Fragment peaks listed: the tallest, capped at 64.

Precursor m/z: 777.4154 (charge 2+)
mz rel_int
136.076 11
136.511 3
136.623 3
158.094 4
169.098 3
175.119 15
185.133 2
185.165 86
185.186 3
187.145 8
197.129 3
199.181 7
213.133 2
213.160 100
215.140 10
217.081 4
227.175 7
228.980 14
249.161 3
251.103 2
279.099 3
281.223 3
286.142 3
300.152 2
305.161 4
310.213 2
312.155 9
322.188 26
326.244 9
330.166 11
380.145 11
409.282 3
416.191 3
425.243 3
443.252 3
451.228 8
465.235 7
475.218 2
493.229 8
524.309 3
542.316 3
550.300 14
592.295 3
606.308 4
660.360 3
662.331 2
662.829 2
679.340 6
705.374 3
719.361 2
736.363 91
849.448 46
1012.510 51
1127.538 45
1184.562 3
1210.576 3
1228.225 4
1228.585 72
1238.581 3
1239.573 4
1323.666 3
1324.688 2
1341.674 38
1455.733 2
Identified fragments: 175.119 y(1); 322.188 y(2); 451.228 y(3); 550.300 y(4); 679.340 y(5); 736.363 y(6); 849.448 y(7); 1012.510 y(8); 1127.538 y(9); 1228.585 y(10); 1341.674 y(11); 213.160 b(2); 326.244 b(3); 542.316 b(5); 158.094 y(1)-NH3; 305.161 y(2)-NH3; 1210.576 y(10)-H2O; 1323.666 y(11)-H2O; 662.331 y(11)-H2O++; 662.829 y(11)-NH3++; 719.361 y(12)-NH3++; 409.282 b(4)-H2O; 524.309 b(5)-H2O; 185.165 a(2); 187.145 LT-CO internal; 197.129 LT-H2O internal; 199.181 LL-CO internal; 215.140 LT internal; 217.081 TD internal; 227.175 LL internal; 251.103 DY-CO internal; 279.099 DY internal; 286.142 GEV internal; 312.155 LTD-H2O internal; 330.166 LTD internal; 380.145 TDY internal; 443.252 LLTD internal; 493.229 LTDY internal; 136.076 Y immonium
Candidate peptides: {"VLLTDYIGEVEFR": "near certain"}
Chemical formula: C72H112N16O22; Theoretical neutral mass: 1552.8137 Da; Mass error: +1.6 ppm; Matched intensity: 89%; Bond coverage: 11 of 12; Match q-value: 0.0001

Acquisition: Conditions of this sample: organism: Metallosphaera javensis; material: whole cells; treatment: none (host monoculture). The proteins had been digested by trypsin. Acquisition details: instrument Orbitrap Exploris 480, fragmentation HCD.